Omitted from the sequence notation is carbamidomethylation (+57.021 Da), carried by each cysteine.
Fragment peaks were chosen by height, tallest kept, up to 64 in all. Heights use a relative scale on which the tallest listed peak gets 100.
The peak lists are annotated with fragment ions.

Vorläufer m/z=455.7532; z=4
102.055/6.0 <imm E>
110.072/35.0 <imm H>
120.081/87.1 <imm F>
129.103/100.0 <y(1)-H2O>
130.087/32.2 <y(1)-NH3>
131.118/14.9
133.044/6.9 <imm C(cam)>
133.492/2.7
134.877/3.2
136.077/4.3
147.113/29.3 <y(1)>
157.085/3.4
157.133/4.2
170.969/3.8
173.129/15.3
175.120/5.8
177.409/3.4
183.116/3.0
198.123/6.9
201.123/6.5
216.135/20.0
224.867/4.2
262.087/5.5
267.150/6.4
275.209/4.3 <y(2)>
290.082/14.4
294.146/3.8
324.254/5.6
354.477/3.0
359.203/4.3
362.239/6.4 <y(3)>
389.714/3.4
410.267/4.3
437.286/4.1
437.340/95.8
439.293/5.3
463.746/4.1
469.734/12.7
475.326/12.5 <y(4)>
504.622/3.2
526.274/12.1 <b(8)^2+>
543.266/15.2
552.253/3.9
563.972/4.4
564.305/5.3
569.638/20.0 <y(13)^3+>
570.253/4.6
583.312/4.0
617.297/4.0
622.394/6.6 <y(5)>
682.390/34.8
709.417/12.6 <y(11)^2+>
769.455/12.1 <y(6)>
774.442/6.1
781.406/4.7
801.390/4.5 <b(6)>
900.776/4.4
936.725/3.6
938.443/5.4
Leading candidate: LCEIERIHFFLSKK (confidence 0.99)
Chemical formula: C84H134N22O21S
Mass error: +1.2 ppm
Backbone bonds with an ion: 9 of 13
Protein match: Protein DEK (DEK, P35659)
Protein positions: 88-101
Species: Homo sapiens
Precursor neutral mass: 1818.984 Da
Order not shown by the fragments: C2-E3, I4-R6, I7-H8

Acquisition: Source species: Homo sapiens. Experimental condition: material: peripheral blood mononuclear cells; treatment: inflammatory stimulation plus dexamethasone; extract: nuclear proteins; method: Q Exactive LC-MS/MS. Digestion enzyme: trypsin. Precursor fragmentation: HCD.